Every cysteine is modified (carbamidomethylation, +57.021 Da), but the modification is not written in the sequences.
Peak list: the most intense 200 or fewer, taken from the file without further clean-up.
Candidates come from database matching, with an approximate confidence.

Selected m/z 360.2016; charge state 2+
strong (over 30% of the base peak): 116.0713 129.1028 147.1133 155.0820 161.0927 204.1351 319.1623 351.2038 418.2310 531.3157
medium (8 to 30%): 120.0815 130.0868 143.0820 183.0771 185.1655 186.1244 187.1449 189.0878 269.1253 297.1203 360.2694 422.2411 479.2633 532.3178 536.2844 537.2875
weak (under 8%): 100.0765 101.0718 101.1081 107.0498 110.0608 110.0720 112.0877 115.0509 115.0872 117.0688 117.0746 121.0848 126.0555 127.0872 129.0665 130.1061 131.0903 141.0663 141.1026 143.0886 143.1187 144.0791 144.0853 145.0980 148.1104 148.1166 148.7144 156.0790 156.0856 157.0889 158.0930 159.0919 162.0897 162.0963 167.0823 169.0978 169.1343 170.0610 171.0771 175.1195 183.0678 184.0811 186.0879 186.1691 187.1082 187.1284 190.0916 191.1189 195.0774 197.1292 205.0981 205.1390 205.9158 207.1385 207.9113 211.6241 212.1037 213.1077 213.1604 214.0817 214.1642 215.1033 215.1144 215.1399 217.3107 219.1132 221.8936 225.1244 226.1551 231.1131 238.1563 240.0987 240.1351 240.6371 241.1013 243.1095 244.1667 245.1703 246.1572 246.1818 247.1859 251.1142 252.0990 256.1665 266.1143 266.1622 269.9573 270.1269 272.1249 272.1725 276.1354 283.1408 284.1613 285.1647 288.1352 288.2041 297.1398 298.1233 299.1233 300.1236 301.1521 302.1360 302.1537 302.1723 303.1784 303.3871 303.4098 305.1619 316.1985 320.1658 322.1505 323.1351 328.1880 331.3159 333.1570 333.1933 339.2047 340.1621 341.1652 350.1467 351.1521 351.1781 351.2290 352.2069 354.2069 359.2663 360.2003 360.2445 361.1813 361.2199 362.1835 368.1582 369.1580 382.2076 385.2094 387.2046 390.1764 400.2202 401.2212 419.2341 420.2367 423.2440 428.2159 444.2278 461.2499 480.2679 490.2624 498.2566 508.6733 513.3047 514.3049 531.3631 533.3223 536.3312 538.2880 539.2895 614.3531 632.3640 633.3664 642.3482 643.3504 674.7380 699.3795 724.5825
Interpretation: STLVDGK
Reliability: near certain, 99%
PTMs: none; Theoretical neutral mass: 718.3861 Da; Precursor mass error: +3.5 ppm; Share of listed intensity explained: 51%; Cleavages seen: 6 of 6; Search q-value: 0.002; Source protein: Voltage-dependent anion-selective channel (porin, Q94920); Neutral mass: 718.389 Da; Peptide ends: one end was not made by the enzyme; Order taken from the database: none
Peaks accounted for: y2 at 204.1351 | y5 at 531.3157 | y3 at 319.1623 | y4 at 418.2310 | a2 at 161.0927 | y1 at 147.1133 | y1-H2O at 129.1028 | b2 at 189.0878 | internal LV-CO at 185.1655 | y2-H2O at 186.1244 | y1-NH3 at 130.0868 | y5 13C at 532.3178 | internal TL-CO at 187.1449 | b3-H2O at 284.1613 | internal LV at 213.1604 | y2 13C at 205.1390 | y1 13C at 148.1166 | b2-H2O at 171.0771 | internal TL-H2O at 197.1292 | y3-H2O at 301.1521 | y4 13C at 419.2341 | y6 at 632.3640 | y2-NH3 at 187.1082 | y4-H2O at 400.2202 | y3 13C at 320.1658 | internal TL at 215.1399 | precursor 2+ at 360.2003 | internal LVD at 328.1880 | y1-H2O 13C at 130.1061 | y1-NH3 13C at 131.0903 | y5-H2O at 513.3047 | imm(K) at 101.1081 | y6 13C at 633.3664 | a2 13C at 162.0963 | y3-NH3 at 302.1360 | internal VD at 215.1033 | b5-H2O at 498.2566 | y5 13C2 at 533.3223 | internal VDG at 272.1249 | y6-H2O at 614.3531 | b2 13C at 190.0916 | internal LVDG at 385.2094 | y5 2+ at 266.1622 | y5-H2O 13C at 514.3049 | b3-H2O 13C at 285.1647 | y4 13C2 at 420.2367 | b3 at 302.1723 | y2-H2O 13C at 187.1284 | y3-H2O 13C at 302.1537 | y4-H2O 13C at 401.2212

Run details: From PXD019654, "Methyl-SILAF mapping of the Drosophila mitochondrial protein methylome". The sample was sourced from Drosophila melanogaster. Digestion enzyme: trypsin. Fragmentation was carried out by HCD.